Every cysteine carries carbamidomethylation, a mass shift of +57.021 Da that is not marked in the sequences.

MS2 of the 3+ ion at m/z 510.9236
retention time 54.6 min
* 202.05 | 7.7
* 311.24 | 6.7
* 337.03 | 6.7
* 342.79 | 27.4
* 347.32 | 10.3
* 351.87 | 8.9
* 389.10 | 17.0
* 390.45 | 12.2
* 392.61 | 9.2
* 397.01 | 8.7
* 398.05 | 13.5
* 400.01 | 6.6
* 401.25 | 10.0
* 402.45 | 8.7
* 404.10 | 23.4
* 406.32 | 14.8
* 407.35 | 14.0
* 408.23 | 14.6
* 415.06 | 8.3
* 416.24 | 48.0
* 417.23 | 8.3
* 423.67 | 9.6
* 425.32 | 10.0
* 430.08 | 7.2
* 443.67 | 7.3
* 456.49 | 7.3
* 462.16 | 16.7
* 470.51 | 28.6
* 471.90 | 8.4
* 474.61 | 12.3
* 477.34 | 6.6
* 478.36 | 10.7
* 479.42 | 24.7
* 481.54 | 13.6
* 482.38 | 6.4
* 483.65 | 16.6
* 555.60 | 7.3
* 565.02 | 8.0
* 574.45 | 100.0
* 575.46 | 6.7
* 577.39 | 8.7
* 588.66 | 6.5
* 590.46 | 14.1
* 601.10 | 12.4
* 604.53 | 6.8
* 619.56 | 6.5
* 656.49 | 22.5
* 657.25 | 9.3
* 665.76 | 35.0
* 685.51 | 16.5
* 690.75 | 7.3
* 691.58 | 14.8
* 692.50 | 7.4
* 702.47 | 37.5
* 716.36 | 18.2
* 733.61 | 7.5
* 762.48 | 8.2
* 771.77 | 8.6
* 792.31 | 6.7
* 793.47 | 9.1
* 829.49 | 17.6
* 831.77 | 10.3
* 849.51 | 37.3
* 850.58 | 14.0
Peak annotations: 574.45 is y_5, 702.47 is y_6, 351.87 is y_6^2, 408.23 is y_7^2, 601.10 is y_10^2, 665.76 is y_11^2, 202.05 is b_2, 716.36 is b_6, 829.49 is b_7, 479.42 is b_8^2, 406.32 is b_7-H2O^2, 575.46 is y_5 13C
ID: SNEKEQIQGLNDR
Estimated probability: 50%
Other contenders: SNEKEQLQGLNDR, probability 50%
Observed mass: 1529.749 Da

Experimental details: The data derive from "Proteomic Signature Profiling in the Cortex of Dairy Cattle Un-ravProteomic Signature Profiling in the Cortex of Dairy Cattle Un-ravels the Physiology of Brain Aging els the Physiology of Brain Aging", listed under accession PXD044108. Organism of origin: Bos taurus. The sample: material: brain cortex; health: healthy; treatment: adult (7-12 years). The proteins had been digested by trypsin. Spectra were acquired by CID fragmentation; the instrument was LTQ Orbitrap. MS2 resolution: low (0.5 m/z tolerance).